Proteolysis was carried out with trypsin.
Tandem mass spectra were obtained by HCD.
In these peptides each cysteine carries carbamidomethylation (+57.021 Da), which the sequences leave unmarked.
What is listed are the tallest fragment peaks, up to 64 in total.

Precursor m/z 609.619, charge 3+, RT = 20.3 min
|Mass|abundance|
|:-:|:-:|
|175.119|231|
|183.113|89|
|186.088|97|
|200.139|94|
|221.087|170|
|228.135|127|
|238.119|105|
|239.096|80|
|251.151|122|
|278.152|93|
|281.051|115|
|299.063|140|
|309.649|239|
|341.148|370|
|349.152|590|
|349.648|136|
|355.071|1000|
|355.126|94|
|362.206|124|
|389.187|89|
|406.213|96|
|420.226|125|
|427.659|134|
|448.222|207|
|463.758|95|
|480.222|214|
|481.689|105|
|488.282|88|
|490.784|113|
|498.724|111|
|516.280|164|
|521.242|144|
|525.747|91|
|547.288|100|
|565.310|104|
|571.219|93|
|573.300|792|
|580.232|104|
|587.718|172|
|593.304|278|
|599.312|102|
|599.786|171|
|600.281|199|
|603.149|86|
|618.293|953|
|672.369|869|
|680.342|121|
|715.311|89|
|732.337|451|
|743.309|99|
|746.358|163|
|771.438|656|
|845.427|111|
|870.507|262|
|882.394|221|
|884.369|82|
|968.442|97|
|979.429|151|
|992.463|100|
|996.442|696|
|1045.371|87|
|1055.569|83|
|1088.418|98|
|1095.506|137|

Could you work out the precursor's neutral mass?
1825.835 Da, the result of (m/z minus 1.00728) times 3.

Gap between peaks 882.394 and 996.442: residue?
The interval measures 114.048 and matches asparagine (N), residue mass 114.043.

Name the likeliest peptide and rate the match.
LNDHISSDNVNPDQMK (confidence 0.99)

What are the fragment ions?
200.139 (a(2)), 228.135 (b(2)), 278.152 (y(2)), 309.649 (y(5)^2), 341.148 (internal PDQ), 389.187 (y(3)-17), 406.213 (y(3)), 480.222 (b(4)), 498.724 (b(9)^2), 521.242 (y(4)), 565.310 (a(5)), 593.304 (b(5)), 600.281 (y(5)-18), 618.293 (y(5)), 680.342 (b(6)), 715.311 (y(6)-17), 732.337 (y(6)), 882.394 (b(8)), 968.442 (a(9)), 996.442 (b(9)), 1095.506 (b(10))

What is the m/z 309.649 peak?
You are looking at y(5)^2 at m/z 309.649, which corresponds to the last 5 residues (PDQMK), charge 2+.

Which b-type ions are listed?
b2, b4, b5, b6, b8, b9 and b10.

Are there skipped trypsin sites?
No missed cleavages.

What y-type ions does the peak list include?
y2, y3, y4, y5 and y6.